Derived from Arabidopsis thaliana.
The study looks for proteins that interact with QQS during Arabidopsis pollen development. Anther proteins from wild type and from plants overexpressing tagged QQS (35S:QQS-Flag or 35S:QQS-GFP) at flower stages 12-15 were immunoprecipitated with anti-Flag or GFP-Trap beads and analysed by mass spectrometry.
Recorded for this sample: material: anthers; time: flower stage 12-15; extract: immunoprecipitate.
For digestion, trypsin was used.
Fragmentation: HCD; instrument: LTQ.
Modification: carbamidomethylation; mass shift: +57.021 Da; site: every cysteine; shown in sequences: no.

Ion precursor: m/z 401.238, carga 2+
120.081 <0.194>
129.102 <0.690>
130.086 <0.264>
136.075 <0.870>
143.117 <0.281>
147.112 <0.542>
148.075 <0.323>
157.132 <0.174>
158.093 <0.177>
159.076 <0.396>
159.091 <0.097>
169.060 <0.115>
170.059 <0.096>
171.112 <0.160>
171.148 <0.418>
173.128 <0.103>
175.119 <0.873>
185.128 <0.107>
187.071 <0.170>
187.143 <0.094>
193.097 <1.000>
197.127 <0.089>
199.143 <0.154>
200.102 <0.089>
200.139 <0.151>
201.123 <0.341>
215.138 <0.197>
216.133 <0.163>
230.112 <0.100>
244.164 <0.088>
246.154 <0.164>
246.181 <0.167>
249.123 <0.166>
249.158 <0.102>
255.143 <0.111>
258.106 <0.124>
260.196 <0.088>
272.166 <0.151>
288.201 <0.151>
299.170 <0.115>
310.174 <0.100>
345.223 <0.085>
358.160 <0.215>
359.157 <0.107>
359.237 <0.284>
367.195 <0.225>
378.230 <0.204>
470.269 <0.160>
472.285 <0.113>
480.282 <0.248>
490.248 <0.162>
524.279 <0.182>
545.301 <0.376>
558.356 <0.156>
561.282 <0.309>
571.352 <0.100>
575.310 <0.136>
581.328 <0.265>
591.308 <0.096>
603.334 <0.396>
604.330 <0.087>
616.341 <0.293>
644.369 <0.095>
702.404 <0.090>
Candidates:
1. VVLEDVK, very likely, 95%
Chemical formula: C36H64N8O12
Monoisotopic mass: 800.4644 Da
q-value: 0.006
Precursor neutral mass: 800.461 Da
Assignments: 129.10 y1-H2O | 130.09 y1-NH3 | 147.11 y1 | 171.15 a2 | 199.14 b2 | 246.18 y2 | 490.25 y4 | 603.33 y5 | 702.40 y6